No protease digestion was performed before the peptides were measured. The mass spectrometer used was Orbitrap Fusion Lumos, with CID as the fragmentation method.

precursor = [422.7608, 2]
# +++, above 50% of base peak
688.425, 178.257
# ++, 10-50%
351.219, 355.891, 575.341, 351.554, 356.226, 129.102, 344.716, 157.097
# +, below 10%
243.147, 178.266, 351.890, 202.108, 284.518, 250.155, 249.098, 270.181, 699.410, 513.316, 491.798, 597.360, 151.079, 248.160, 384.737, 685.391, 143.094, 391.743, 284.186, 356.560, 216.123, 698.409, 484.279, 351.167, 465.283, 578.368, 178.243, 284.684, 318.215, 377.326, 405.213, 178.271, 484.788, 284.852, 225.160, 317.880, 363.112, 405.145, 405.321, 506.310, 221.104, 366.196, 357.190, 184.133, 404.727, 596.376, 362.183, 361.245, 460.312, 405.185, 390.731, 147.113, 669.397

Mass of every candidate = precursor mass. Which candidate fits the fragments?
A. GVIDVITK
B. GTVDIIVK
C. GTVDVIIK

GVIDVITK, option A. Matches among the b and y ions: 12 for A, 2 for B and 2 for C.

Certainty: very strong
Peak assignments:
a2 129.102
y1 147.113
b2 157.097
y2 248.160
b3 270.181
y6(2+) 344.716
y3 361.245
y4 460.312
b5 484.279
y5 575.341
b6 597.360
y6 688.425
b7 698.409